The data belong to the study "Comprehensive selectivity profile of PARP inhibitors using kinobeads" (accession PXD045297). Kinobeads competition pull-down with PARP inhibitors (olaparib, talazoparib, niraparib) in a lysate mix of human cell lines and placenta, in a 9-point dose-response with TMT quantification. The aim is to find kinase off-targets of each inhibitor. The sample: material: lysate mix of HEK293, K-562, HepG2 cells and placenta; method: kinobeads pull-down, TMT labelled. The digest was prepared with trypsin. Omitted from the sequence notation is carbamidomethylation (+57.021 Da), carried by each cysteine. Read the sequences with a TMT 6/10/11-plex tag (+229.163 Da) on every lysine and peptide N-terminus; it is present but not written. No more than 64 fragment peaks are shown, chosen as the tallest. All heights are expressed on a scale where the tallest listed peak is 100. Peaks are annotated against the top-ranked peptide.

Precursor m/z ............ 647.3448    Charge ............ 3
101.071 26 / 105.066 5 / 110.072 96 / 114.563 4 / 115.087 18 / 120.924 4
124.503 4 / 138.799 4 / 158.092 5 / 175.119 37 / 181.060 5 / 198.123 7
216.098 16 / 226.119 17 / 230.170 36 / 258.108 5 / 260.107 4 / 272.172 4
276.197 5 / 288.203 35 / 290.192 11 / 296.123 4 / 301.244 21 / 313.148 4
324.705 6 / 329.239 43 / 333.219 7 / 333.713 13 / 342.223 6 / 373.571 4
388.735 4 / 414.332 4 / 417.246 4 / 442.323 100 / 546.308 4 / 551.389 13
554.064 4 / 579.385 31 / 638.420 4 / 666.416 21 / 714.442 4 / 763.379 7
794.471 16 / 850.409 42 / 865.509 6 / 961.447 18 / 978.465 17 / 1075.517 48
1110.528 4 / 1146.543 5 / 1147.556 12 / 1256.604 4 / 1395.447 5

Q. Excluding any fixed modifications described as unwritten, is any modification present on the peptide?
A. No reportable modification.

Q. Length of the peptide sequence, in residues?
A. 15 amino acid residues.

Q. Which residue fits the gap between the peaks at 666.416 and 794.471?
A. The match is glutamine (Q): gap 128.055, residue mass 128.059.

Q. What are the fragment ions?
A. y1 = 175.119, y2 = 288.203, y3 = 417.246, y6 = 763.379, y7 = 850.409, y8 = 978.465, y9 = 1075.517, y10 = 1146.543, b1 = 329.239, b2 = 442.323, b3 = 579.385, b3^2 = 290.192, b4 = 666.416, b4^2 = 333.713, b5 = 794.471, b6 = 865.509, y1-NH3 = 158.092, y8-NH3 = 961.447, y11-H2O = 1256.604, b4-H2O^2 = 324.705, b5-H2O^2 = 388.735, a1 = 301.244, a2 = 414.332, a3 = 551.389, a4 = 638.420, int(PQ-CO) = 198.123, int(SQ) = 216.098, int(PQ) = 226.119, int(QE) = 258.108, int(MQ) = 260.107, int(PQS) = 313.148, imm(Q) = 101.071, imm(H) = 110.072, tag ion = 230.170

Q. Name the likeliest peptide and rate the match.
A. VLHSQAPQSSMQEIR - 0.99